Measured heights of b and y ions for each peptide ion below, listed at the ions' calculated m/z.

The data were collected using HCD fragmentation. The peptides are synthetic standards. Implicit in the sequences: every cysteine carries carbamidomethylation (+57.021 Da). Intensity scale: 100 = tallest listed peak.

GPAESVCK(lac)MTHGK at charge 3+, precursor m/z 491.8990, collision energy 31
147.113 49 y1
155.081 100 b2
204.134 18 y2
226.119 21 b3
341.193 33 y3
442.193 11 b5
442.241 13 y4
467.218 6 y7 2+
541.262 4 b6
573.281 43 y5
701.292 1 b7
708.834 2 y12 2+
773.397 13 y6
901.408 7 b8

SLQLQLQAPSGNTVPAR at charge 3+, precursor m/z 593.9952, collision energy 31
175.119 33 y1
201.123 31 b2
246.156 26 y2
329.182 44 b3
329.188 44 y6 2+
343.209 80 y3
401.214 2 y8 2+
442.277 35 y4
449.741 49 y9 2+
485.259 15 y10 2+
543.325 24 y5
570.325 14 b5
605.831 34 y12 2+
657.368 21 y6
714.389 40 y7
726.402 1 y14 2+
790.431 4 y15 2+
801.421 23 y8
898.474 100 y9
969.511 46 y10
979.557 1 b9
1066.589 1 b10
1210.654 13 y12

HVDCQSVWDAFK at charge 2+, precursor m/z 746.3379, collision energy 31
147.113 65 y1
237.135 100 b2
294.181 46 y2
352.162 17 b3
364.145 7 b6 2+
365.218 41 y3
413.679 1 b7 2+
480.245 28 y4
506.719 2 b8 2+
512.192 10 b4
564.232 4 b9 2+
570.761 4 y9 2+
599.751 3 b10 2+
640.251 14 b5
666.325 33 y5
673.285 1 b11 2+
677.808 1 y11 2+
727.283 22 b6
765.393 8 y6
826.351 41 b7
852.425 10 y7
980.484 7 y8
1012.431 12 b8
1127.458 22 b9
1140.514 18 y9
1198.495 22 b10
1255.541 61 y10
1345.563 13 b11
1354.610 16 y11

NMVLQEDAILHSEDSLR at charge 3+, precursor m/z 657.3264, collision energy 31
175.119 100 y1
246.091 78 b2
345.159 87 b3
375.235 21 y3
422.201 14 y7 2+
478.743 3 y8 2+
490.262 22 y4
535.285 1 y9 2+
570.804 7 y10 2+
619.305 9 y5
628.318 9 y11 2+
692.839 18 y12 2+
706.337 33 y6
715.344 11 b6
756.868 3 y13 2+
813.410 32 y14 2+
830.371 1 b7
843.396 62 y7
862.944 23 y15 2+
956.480 55 y8
1069.564 3 y9
1255.628 11 y11
1384.670 12 y12

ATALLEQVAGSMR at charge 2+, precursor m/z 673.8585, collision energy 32
173.092 18 b2
175.119 19 y1
244.129 52 b3
306.159 3 y2
357.213 44 b4
393.191 6 y3
450.213 34 y4
470.297 8 b5
521.250 49 y5
552.298 2 y10 2+
620.318 43 y6
638.340 1 y12 2+
727.398 1 b7
748.377 57 y7
826.467 2 b8
877.420 100 y8
897.504 1 b9
990.504 80 y9
1103.588 19 y10
1174.625 12 y11

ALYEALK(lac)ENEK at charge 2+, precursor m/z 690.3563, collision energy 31
147.113 30 y1
185.128 60 b2
276.155 8 y2
348.192 18 b3
390.198 21 y3
416.724 3 y6 2+
477.234 8 b4
495.761 2 b8 2+
519.241 41 y4
598.296 5 y9 2+
661.356 13 b6
719.357 62 y5
832.441 62 y6
861.472 1 b7
903.478 100 y7
990.514 2 b8
1032.521 56 y8
1104.557 4 b9
1195.584 42 y9
1308.668 1 y10

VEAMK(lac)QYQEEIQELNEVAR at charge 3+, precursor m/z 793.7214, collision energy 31
175.119 100 y1
246.156 13 y2
300.155 9 b3
345.224 9 y3
351.201 1 y6 2+
431.196 3 b4
474.267 7 y4
479.751 1 y8 2+
588.310 15 y5
590.271 5 b9 2+
631.312 7 b5
701.394 15 y6
759.371 13 b6
775.364 8 b12 2+
830.437 22 y7
839.885 2 b13 2+
896.427 2 b14 2+
922.434 8 b7
958.495 16 y8
1040.504 2 y16 2+
1050.492 3 b8
1067.504 1 b17 2+
1071.579 3 y9
1179.535 1 b9
1200.622 4 y10
1308.578 2 b10
1329.664 1 y11
1457.723 1 y12

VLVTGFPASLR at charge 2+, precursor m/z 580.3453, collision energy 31
175.119 12 y1
213.160 100 b2
272.166 6 y5 2+
288.203 3 y2
312.228 7 b3
345.700 1 y6 2+
374.211 1 y7 2+
375.235 2 y3
413.276 4 b4
446.272 2 y4
470.297 2 b5
474.269 1 y9 2+
543.325 55 y5
617.366 1 b6
690.393 10 y6
747.415 52 y7
848.462 87 y8
947.531 61 y9
1060.615 3 y10

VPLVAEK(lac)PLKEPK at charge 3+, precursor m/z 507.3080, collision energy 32
147.113 44 y1
187.108 12 y3 2+
197.128 69 b2
244.166 100 y2
310.213 21 b3
373.208 6 y3
405.242 7 b7 2+
409.281 5 b4
453.768 3 b8 2+
456.282 15 y7 2+
480.318 1 b5
520.803 16 y8 2+
556.322 38 y9 2+
574.358 1 b10 2+
605.856 96 y10 2+
609.361 2 b6
614.387 7 y5
638.879 2 b11 2+
662.398 50 y11 2+
687.406 1 b12 2+
710.924 31 y12 2+
711.440 78 y6
809.477 1 b7
911.556 13 y7
1019.614 3 b9
1040.599 7 y8
1111.636 19 y9
1210.704 6 y10

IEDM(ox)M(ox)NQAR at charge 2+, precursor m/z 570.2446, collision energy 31
175.119 51 y1
243.134 75 b2
246.156 54 y2
358.161 26 b3
374.215 100 y3
391.668 13 y6 2+
449.181 57 y7 2+
488.258 62 y4
505.196 10 b4
635.293 32 y5
782.328 35 y6
897.355 65 y7
1026.398 91 y8

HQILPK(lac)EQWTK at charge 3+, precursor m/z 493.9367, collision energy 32
147.113 100 y1
246.650 1 b4 2+
248.160 19 y2
266.125 45 b2
379.209 78 b3
434.240 21 y3
459.756 1 b7 2+
492.293 61 b4
494.759 100 y7 2+
551.301 2 y8 2+
562.298 26 y4
589.346 12 b5
616.825 1 b9 2+
691.341 49 y5
789.462 5 b6
891.457 15 y6
918.504 1 b7
988.510 30 y7
1232.642 1 b9